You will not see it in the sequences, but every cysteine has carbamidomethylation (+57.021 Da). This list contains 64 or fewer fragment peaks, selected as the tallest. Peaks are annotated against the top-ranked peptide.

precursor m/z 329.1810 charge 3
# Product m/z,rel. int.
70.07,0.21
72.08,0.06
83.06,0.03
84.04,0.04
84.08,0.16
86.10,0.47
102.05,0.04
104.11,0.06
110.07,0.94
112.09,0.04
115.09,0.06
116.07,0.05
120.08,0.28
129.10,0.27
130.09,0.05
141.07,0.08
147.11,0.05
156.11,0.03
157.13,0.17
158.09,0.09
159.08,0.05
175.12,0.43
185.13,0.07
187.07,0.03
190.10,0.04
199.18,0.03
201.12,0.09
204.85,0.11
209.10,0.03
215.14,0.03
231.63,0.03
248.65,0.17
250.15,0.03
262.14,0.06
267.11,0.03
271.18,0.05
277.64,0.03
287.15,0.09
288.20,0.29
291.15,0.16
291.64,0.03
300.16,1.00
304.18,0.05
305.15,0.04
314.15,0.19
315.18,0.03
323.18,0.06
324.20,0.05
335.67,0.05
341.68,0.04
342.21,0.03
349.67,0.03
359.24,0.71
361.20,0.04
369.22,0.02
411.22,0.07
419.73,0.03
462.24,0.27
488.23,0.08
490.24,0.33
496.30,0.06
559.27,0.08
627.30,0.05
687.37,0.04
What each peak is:
mz,ion
175.12,y1 +R
288.20,y2 +L
359.24,y3 +A
496.30,y4 +H
248.65,y4++
341.68,y6++ +GE
419.73,y7++ +R
304.18,b2 +FR
361.20,b3 +G
490.24,b4 +E
627.30,b5 +H
314.15,b5++
349.67,b6++ +A
158.09,y1-NH3
271.18,y2-NH3
342.21,y3-NH3
411.22,y7-NH3++
287.15,b2-NH3
305.15,b5-H2O++
462.24,a4
323.18,prec-H2O+++
157.13,AL-CO internal
185.13,AL internal
209.10,HA internal
267.11,EH internal
84.04,immonium E-H2O
86.10,immonium L/I
102.05,immonium E
110.07,immonium H
112.09,immonium R-NH3
120.08,immonium F
Candidate: FRGEHALR - 0.99
Elemental formula: C43H68N16O11 | Monoisotopic mass: 984.5253 Da | Error: -4.2 ppm | Taxon: Mus musculus | Order taken from the database: none
Probably mixed in: ADIKAPEDK, 3+, precursor 329.51. Ions: y1 147.11, b2 187.07, y2 262.14, b3 300.16, y4 488.23, y5 559.27, y6 687.37

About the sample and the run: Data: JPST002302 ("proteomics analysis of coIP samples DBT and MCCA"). The sample was sourced from Mus musculus. Experimental condition: genotype: wild type; treatment: anti-MCCA antibody pull-down. Protein digestion was performed with trypsin. Which instrument and fragmentation? Q Exactive and HCD.